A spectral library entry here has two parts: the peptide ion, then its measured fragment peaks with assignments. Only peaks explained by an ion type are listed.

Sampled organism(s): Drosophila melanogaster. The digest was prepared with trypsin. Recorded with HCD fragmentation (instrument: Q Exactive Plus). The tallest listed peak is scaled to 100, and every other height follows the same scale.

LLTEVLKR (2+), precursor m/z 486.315
72.08  16 imm(V), 74.06  4 imm(T), 84.05  8 imm(E-H2O), 84.08  12 imm(K-NH3)
86.10  100 imm(L/I), 102.06  8 imm(E), 158.09  3 y1-NH3, 175.12  14 y1
197.13  2 internal-LT-H2O, 199.18  41 a2, 215.14  3 internal-LT, 227.18  19 b2
231.10  2 internal-TE, 303.21  2 y2, 328.22  2 b3, 364.23  5 y6-H2O 2+
373.23  14 y6 2+, 416.30  4 y3, 420.77  4 y7-H2O 2+, 429.77  9 y7 2+
477.31  9 parent-H2O 2+, 515.37  6 y4, 644.41  6 y5, 745.46  33 y6
858.54  4 y7
Assignment confidence: 99%

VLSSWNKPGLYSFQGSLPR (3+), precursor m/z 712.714
159.09  18 imm(W), 173.13  6 internal-LS-CO, 175.12  12 y1, 185.17  98 a2
201.12  9 internal-LS, 213.16  46 b2, 243.15  14 internal-NK, 272.17  19 y2
300.19  8 b3, 301.13  11 internal-WN, 385.26  6 y3, 472.29  6 y4
475.19  10 internal-SSWN, 529.31  51 y5, 657.37  34 y6, 661.35  9 y12 2+
725.40  15 y13 2+, 782.42  19 y14 2+, 804.44  19 y7, 875.46  12 y15 2+
891.47  28 y8, 918.97  15 y16 2+, 953.48  7 y17-H2O 2+, 953.98  14 y17-NH3 2+
962.49  89 y17 2+, 1019.03  10 y18 2+, 1054.53  17 y9, 1224.64  7 y11
1321.69  100 y12
Assignment confidence: 99%